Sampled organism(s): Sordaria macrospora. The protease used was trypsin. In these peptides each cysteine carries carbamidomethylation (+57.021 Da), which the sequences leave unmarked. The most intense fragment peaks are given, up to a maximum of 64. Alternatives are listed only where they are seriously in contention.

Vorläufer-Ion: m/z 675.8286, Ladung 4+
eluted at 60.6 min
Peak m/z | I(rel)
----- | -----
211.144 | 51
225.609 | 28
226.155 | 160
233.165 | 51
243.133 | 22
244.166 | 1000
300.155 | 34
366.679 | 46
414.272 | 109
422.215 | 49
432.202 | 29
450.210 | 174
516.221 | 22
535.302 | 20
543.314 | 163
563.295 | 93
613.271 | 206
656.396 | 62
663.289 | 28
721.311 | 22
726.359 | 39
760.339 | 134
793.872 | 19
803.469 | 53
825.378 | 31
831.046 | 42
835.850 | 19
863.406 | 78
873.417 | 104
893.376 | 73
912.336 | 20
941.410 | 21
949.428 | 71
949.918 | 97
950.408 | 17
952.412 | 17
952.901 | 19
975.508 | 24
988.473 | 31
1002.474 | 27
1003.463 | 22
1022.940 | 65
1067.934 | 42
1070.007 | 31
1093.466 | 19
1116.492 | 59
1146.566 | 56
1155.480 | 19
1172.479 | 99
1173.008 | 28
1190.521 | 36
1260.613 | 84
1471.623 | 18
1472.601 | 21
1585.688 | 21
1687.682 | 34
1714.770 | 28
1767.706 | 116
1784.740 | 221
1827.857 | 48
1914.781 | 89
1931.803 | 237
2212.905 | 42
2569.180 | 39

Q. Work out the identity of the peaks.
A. 244.166 y2 +PK | 414.272 y4 +GI | 543.314 y5 +E | 656.396 y6 +I | 803.469 y7 +F | 975.508 y9 +GD | 1146.566 y11 +GN | 1260.613 y12 +N | 1714.770 y16 | 1827.857 y17 +I | 211.144 b2 +LP | 563.295 b6 | 726.359 b7 +Y | 873.417 b8 +F | 863.406 b16++ | 949.428 b18++ +GD | 1022.940 b19++ +F | 226.155 y2-H2O | 2569.180 y24-H2O | 535.302 a6 | 243.133 internal IE | 300.155 internal IEG | 450.210 internal PAGSH | 613.271 internal PAGSHY

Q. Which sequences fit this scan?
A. LPAGSHYFIEMGHNGNGDFIEGIPK
Match probability: 0.99
Other candidates: none

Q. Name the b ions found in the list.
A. b2, b6, b7, b8, b16, b18 and b19.

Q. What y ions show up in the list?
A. y2, y4, y5, y6, y7, y9, y11, y12, y16 and y17.

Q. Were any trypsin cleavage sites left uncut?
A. Missed cleavages: none.